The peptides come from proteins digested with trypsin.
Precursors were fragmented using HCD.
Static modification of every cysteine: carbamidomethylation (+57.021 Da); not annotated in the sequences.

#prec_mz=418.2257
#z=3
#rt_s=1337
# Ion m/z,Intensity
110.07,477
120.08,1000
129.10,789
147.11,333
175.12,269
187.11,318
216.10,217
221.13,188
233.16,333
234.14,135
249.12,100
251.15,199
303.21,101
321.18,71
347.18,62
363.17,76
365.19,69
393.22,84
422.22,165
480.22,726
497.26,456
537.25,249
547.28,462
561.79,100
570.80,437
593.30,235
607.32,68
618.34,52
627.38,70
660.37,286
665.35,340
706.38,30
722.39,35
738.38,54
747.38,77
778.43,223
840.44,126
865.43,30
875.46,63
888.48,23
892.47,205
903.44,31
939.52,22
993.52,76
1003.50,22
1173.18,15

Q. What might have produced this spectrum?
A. HLNDLLEDRK 0.99

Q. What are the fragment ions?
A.
  110.07 H immonium
  129.10 y1-H2O
  147.11 y1
  251.15 b2
  303.21 y2
  347.18 b3-H2O
  365.19 b3
  480.22 b4
  547.28 y4
  593.30 b5
  660.37 y5
  706.38 b6
  888.48 y7

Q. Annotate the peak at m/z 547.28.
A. Ion: y4. m/z: 547.28. Corresponds to the last 4 residues (EDRK), charge 1+.